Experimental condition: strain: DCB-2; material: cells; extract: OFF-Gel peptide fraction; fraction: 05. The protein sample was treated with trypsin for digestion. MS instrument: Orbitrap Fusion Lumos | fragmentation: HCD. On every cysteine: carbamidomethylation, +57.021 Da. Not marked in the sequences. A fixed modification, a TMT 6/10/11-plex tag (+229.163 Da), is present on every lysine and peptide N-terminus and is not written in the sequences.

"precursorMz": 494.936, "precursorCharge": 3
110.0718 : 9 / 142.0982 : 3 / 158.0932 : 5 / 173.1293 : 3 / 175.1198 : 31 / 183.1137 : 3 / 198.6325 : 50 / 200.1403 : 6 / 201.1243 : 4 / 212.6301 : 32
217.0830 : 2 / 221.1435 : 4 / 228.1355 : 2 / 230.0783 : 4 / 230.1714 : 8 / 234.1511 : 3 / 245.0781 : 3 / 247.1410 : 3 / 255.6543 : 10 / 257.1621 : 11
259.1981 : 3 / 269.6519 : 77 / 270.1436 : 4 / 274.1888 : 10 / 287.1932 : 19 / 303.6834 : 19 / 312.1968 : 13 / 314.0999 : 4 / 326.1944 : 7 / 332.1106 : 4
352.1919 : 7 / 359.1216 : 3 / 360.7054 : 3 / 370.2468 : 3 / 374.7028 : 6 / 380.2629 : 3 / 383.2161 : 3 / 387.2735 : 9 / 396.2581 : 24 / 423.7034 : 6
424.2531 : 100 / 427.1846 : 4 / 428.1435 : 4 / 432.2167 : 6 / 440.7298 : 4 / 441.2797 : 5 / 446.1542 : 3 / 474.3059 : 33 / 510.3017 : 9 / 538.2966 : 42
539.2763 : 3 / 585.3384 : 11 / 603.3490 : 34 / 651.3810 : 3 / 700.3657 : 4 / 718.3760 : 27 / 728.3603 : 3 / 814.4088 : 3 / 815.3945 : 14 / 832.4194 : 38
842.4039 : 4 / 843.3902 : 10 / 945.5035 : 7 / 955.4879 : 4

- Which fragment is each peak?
  175.1198 y_1 +R
274.1888 y_2 +V
387.2735 y_3 +L
474.3059 y_4 +S
603.3490 y_5 +E
718.3760 y_6 +D
832.4194 y_7 +N
945.5035 y_8 +L
287.1932 b_1 +G
424.2531 b_2 +H
212.6301 b_2(2+)
538.2966 b_3 +N
269.6519 b_3(2+)
651.3810 b_4 +L
326.1944 b_4(2+)
383.2161 b_5(2+) +N
440.7298 b_6(2+) +D
158.0932 y_1-17
257.1621 y_2-17
370.2468 y_3-17
585.3384 y_5-18
700.3657 y_6-18
814.4088 y_7-18
815.3945 y_7-17
374.7028 b_5-17(2+)
432.2167 b_6-17(2+)
259.1981 a_1
396.2581 a_2
510.3017 a_3
173.1293 int SL-28
183.1137 int SL-18
200.1403 int NL-28
201.1243 int SL
217.0830 int ES
228.1355 int NL
230.0783 int ND
245.0781 int DE
314.0999 int DES-18
332.1106 int DES
359.1216 int NDE
446.1542 int NDES
110.0718 Imm-H
230.1714 intact tag

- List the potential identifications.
  1. GHNLNDESLVR (prob. 99%)

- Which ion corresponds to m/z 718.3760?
  m/z 718.3760 is labelled y_6, which refers to the last 6 residues (DESLVR), charge 1+.

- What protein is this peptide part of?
  Urocanate reductase (Dhaf_4309, B8FUP4), residues 117 to 127.

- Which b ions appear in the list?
  b1, b2, b3, b4, b5 and b6.